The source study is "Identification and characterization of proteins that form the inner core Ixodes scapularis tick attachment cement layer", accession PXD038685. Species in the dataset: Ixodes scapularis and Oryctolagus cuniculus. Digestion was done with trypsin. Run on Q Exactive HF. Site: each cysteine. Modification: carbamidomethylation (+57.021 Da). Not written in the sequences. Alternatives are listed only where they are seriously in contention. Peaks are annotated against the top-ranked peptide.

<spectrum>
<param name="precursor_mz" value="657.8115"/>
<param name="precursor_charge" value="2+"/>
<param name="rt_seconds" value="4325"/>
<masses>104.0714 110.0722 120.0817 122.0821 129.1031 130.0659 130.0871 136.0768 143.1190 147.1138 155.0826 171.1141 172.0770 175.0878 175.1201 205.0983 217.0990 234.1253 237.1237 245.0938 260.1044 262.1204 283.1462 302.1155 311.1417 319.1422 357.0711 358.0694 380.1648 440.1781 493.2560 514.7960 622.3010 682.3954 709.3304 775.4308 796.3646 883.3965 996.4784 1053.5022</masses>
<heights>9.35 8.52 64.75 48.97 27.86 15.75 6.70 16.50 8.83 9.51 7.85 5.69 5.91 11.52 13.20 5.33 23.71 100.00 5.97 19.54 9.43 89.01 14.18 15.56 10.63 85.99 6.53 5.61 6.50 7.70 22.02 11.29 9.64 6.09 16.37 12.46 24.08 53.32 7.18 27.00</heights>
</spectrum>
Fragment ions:
- 175.1201: y1+ +R
- 493.2560: y4+ +GFN
- 622.3010: y5+ +E
- 709.3304: y6+ +S
- 796.3646: y7+ +S
- 883.3965: y8+ +S
- 996.4784: y9+ +L
- 1053.5022: y10+ +G
- 262.1204: b2+ +NF
- 319.1422: b3+ +G
- 245.0938: b2-NH3+
- 302.1155: b3-NH3+
- 234.1253: a2+
- 143.1190: int(GL-CO)
- 171.1141: int(GL)
- 205.0983: int(FG)
- 120.0817: imm F
Top hit: NFGLSSSEGFNR
Confidence in the match: 0.99
Modifications: none
Elemental formula: C56H83N17O20
Calculated mass: 1313.6000 Da
Intensity explained: 66%
Backbone bonds with an ion: 8 of 11
Neutral mass: 1313.608 Da
Residues whose order the peaks leave open: N1-F2, G9-N11